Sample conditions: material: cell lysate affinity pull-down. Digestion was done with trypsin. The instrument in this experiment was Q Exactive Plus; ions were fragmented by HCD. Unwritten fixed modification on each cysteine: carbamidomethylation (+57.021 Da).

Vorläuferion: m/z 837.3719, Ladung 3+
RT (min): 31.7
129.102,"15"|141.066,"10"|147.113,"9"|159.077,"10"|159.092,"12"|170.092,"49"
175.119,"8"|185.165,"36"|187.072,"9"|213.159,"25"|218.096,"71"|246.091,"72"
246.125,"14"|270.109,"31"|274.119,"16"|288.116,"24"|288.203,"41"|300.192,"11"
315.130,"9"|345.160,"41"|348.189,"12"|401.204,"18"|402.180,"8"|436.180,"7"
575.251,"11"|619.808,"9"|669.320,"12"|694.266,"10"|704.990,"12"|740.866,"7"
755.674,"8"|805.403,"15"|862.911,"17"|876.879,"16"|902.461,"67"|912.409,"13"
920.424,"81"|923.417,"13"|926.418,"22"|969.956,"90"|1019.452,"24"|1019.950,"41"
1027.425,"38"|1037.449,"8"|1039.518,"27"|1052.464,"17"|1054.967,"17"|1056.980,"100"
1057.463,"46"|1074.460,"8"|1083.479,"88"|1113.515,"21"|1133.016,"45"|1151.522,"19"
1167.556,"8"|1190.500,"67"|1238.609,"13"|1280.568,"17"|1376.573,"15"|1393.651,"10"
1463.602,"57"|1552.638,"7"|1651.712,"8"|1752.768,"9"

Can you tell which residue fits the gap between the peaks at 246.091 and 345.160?
The gap amounts to 99.069; the matching residue is valine (V) at residue mass 99.068.

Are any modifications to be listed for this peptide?
No, none.

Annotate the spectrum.
y1-H2O at 129.102 | y1 at 147.113 | a2 at 218.096 | b2 at 246.091 | int. GAGE at 315.130 | b3 at 345.160 | b4 at 402.180 | y3 at 436.180 | y5 at 694.266 | y20+++ at 755.674 | y14++ at 876.879 | y7 at 923.417 | y15++ at 926.418 | y17++ at 1019.452 | y17++ M+1 at 1019.950 | y8 at 1052.464 | y18++ at 1054.967 | y19-H2O++ at 1074.460 | y19++ at 1083.479 | y20++ at 1133.016 | y9 at 1151.522 | y10 at 1280.568 | y11 at 1393.651 | y14 at 1752.768

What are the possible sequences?
NMVGAGEVDEDLEVETKEECEK (very strong)